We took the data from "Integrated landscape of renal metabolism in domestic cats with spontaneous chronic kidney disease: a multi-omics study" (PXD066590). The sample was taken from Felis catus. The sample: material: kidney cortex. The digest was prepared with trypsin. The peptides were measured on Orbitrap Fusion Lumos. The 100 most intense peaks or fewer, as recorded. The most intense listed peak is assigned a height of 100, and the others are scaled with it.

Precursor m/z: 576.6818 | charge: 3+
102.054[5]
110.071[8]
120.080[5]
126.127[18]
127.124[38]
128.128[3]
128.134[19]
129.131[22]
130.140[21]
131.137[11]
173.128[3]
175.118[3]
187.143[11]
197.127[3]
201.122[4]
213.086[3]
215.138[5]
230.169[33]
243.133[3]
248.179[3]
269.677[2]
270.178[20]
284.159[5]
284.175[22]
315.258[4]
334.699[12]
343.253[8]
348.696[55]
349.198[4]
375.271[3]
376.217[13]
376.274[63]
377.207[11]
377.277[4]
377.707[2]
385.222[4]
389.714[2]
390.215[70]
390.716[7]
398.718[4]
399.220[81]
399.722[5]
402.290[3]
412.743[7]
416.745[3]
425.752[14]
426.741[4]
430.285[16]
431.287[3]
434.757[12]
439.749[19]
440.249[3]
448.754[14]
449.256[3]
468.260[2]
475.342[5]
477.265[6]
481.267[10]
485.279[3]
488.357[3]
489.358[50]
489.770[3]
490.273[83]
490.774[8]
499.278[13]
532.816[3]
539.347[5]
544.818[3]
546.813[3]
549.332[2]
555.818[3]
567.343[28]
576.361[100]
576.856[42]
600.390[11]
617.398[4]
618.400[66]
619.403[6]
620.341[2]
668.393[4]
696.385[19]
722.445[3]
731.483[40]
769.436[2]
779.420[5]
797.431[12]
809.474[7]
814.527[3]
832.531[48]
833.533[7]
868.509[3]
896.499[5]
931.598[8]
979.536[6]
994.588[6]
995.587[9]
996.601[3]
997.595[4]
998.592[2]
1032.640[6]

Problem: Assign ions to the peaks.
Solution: y1 = 376.274; y2 = 489.358; y3 = 618.400; y4 = 731.483; y5 = 832.531; y6 = 931.598; y7 = 1032.640; b1 = 343.253; b2 = 430.285; b3 = 567.343; b3++ = 284.175; b4 = 696.385; b4++ = 348.696; b5 = 797.431; b5++ = 399.220; b6 = 896.499; b6++ = 448.754; b7++ = 499.278; b8++ = 555.818; b9++ = 620.341; y3-H2O = 600.390; y5-H2O = 814.527; b3-H2O = 549.332; b5-H2O = 779.420; b5-H2O++ = 390.215; b6-H2O++ = 439.749; b7-H2O = 979.536; b7-H2O++ = 490.273; b8-H2O++ = 546.813; a1 = 315.258; a2 = 402.290; a3 = 539.347; a4 = 668.393; a5 = 769.436; a6 = 868.509; internal TV-CO = 173.128; internal TI-CO = 187.143; internal TI-H2O = 197.127; internal TV = 201.122; internal TI = 215.138; internal IE = 243.133; imm(E) = 102.054; imm(H) = 110.071; whole tag = 230.169; reporter ion = 126.127; reporter ion = 127.124; reporter ion = 128.128; reporter ion = 128.134; reporter ion = 129.131; reporter ion = 130.140; reporter ion = 131.137; b4++ isotope = 349.198; y1 isotope = 377.277; b5-H2O++ isotope = 390.716; b5++ isotope = 399.722; b2 isotope = 431.287; b6-H2O++ isotope = 440.249; b6++ isotope = 449.256; b7-H2O++ isotope = 490.774; y3 isotope = 619.403; y5 isotope = 833.533

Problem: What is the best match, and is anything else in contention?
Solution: [TMT6plex]-LSHETVTIELK[TMT6plex]
Reliability: confident

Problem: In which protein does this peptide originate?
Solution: Small nuclear ribonucleoprotein Sm D1 (SNRPD1, A0ABI7WNU5), residues 10 to 20.

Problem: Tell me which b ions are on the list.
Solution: b1, b2, b3, b4, b5, b6, b7, b8 and b9.

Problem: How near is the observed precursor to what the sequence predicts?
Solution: Calculation gives m/z 576.6818, hence an error of +0.1 ppm.